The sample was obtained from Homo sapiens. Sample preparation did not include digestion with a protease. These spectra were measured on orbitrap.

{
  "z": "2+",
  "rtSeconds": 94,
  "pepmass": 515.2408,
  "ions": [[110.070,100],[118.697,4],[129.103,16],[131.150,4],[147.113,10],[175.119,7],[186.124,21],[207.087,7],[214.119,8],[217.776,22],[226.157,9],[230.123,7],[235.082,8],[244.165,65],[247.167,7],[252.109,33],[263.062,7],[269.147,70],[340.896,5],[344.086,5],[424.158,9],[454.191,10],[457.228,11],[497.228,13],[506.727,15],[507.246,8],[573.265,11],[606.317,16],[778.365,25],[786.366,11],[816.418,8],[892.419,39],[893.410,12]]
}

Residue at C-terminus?
Arginine, i.e. R.

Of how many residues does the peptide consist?
10 amino acid residues.

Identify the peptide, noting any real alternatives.
HNGDVTGSSR
Match probability: 98%

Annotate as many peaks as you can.
110.070 (immonium H) | 175.119 (y1) | 235.082 (b2-17) | 252.109 (b2) | 424.158 (b4) | 506.727 (p-17(2+)) | 507.246 (y5) | 606.317 (y6) | 778.365 (y8) | 892.419 (y9)

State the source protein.
Zinc finger and BTB domain-containing protein 21 (ZBTB21, Q9ULJ3), residues 816 to 825.

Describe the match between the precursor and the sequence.
Compared with the calculated m/z (515.2390), the error amounts to +3.4 ppm.

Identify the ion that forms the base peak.
m/z 110.070: immonium H, the immonium ion of histidine.

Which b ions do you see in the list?
b2 and b4.